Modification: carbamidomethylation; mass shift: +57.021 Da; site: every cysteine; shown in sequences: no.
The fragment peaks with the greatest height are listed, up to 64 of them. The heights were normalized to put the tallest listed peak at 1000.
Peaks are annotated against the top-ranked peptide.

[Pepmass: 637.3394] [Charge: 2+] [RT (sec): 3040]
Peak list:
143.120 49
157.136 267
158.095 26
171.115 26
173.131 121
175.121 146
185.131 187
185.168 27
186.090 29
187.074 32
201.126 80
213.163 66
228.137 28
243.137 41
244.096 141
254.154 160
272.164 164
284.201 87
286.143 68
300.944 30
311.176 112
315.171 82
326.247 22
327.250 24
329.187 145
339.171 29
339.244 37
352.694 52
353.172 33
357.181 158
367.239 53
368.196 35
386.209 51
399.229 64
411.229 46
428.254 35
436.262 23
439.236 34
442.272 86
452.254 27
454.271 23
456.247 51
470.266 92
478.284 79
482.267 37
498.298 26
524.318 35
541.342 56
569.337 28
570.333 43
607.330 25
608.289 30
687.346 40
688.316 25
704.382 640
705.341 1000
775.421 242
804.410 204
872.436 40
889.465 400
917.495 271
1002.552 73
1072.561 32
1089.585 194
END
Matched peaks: 158.095 [y1-NH3] | 175.121 [y1] | 187.074 [b2] | 244.096 [b3] | 254.154 [int. VPG] | 284.201 [int. GIL] | 286.143 [int. DGI] | 311.176 [int. VPGG] | 326.247 [int. ILV] | 329.187 [a4] | 339.171 [b4-H2O] | 353.172 [y7²⁺] | 357.181 [b4] | 367.239 [int. LVPG] | 399.229 [int. DGIL] | 442.272 [a5] | 452.254 [b5-H2O] | 470.266 [b5] | 541.342 [a6] | 569.337 [b6] | 608.289 [y6] | 688.316 [y7-NH3] | 705.341 [y7] | 804.410 [y8] | 917.495 [y9]
Best hit: ADGILVPGGFGDR (confidence 99%)
Precursor mass error: +14.1 ppm | Explained intensity: 47% | Bond coverage: 7 of 12 | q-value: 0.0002 | Measured neutral mass: 1272.664 Da | Order taken from the database: A1-D2, G8-D12
Probable co-eluting peptide: ALSLNAPEGFVR (2+, m/z 637.36): 185.131 [b2] | 272.164 [b3] | 478.284 [y4] | 570.333 [b6] | 607.330 [y5] | 704.382 [y6] | 775.421 [y7] | 889.465 [y8] | 1002.552 [y9] | 1089.585 [y10]

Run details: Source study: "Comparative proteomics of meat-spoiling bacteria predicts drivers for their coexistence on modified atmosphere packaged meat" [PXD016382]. Sample conditions: material: bacterial cells; medium: meat simulation medium; time: exponential growth phase. Proteins were digested with trypsin. Measured on Q Exactive HF-X (HCD).